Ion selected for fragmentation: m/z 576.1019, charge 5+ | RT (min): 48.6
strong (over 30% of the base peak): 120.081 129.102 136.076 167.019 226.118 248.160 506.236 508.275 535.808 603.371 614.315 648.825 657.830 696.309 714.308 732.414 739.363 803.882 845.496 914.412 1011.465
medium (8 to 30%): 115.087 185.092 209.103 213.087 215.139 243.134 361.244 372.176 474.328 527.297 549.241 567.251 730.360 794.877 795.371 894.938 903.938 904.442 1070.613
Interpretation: KKEVKEEGSPDSYELSPQLEELITK
Probability correct: 99%
Not ruled out: none
Modified residues: none
Molecular formula: C126H206N30O46
Monoisotopic mass: 2875.4702 Da
Share of listed intensity explained: 74%
Bond coverage: 13 of 24
Protein match: Retinoic acid receptor gamma (RARG, P13631)
Residues: 168-192
Organism: Homo sapiens
Annotation: 129.102: b2 2+, 136.076: Imm-Y, 185.092: SP internal, 213.087: PD internal, 215.139: IT internal, 226.118: PQ internal, 243.134: EL internal, 248.160: y2, 361.244: y3, 372.176: LEE internal, 474.328: y4, 508.275: b9 2+, 527.297: y9-NH3 2+, 535.808: y9 2+, 603.371: y5, 614.315: b11 2+, 648.825: b12-H2O 2+, 657.830: b12 2+, 730.360: b13-H2O 2+, 732.414: y6, 739.363: b13 2+, 794.877: b14-H2O 2+, 795.371: b14-NH3 2+, 803.882: b14 2+, 845.496: y7, 894.938: b16-H2O 2+, 903.938: b16 2+, 904.442: b16 2+ isotope, 1070.613: y9

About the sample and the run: Taxon: Homo sapiens. Protein digestion was performed with trypsin. Fragmentation = HCD.